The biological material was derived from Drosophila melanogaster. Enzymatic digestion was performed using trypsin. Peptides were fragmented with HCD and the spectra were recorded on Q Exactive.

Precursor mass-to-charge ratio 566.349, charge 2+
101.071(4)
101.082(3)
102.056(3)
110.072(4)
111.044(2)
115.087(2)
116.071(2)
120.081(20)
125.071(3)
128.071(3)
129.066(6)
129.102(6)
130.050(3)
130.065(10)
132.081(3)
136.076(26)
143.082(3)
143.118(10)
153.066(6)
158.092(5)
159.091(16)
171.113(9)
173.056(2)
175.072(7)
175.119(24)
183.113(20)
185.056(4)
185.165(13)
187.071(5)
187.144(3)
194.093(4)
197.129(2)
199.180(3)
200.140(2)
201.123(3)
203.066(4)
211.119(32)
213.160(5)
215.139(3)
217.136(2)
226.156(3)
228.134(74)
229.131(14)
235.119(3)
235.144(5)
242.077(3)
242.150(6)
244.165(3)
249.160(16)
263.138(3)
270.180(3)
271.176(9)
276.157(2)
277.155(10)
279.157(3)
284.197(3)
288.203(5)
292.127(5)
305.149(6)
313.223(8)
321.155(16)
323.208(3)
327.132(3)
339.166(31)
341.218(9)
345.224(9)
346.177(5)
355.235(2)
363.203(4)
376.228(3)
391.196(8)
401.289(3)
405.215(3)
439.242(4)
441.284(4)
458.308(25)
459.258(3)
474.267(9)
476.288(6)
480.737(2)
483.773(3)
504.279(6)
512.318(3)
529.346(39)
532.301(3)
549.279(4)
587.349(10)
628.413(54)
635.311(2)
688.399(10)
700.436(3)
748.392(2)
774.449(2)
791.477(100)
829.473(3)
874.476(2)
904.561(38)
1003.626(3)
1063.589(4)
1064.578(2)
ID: GAVIYVAGLLR
Match confidence: 99%
Lower-ranked matches: none in contention
Modifications: none
Molecular formula: C53H90N14O13
Calculated mass: 1130.6812 Da
Intensity explained: 60%
Bonds covered: 9 of 10
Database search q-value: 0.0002
From protein: Nuclear RNA export factor 2 (nxf2, Q9VV73)
Protein's organism: Drosophila melanogaster
Observed mass: 1130.683 Da
Stretches of unproven order: G1-A2
Fragment ions: y7 = 791.477 | b3 = 228.134 | y6 = 628.413 | y5 = 529.346 | y8 = 904.561 | Imm-Y = 136.076 | y4 = 458.308 | y1 = 175.119 | int(IY-CO) = 249.160 | int(VI-CO) = 185.165 | int(AV-CO) = 143.118 | int(IY) = 277.155 | y2-NH3 = 271.176 | b4 = 341.218 | int(AV) = 171.113 | int(YVAG) = 391.196 | a4 = 313.223 | b2 = 129.066 | b5 = 504.279 | a5 = 476.288 | int(AGL) = 242.150 | int(VI) = 213.160 | y1-NH3 = 158.092 | y2 = 288.203 | int(YV-CO) = 235.144 | a2 = 101.071 | y4-NH3 = 441.284 | int(YV) = 263.138 | y3 = 401.289 | b4-H2O = 323.208 | int(AVI) = 284.197 | y5-NH3 = 512.318 | y9 = 1003.626 | a3 = 200.140 | y7-NH3 = 774.449 | int(AGLL) = 355.235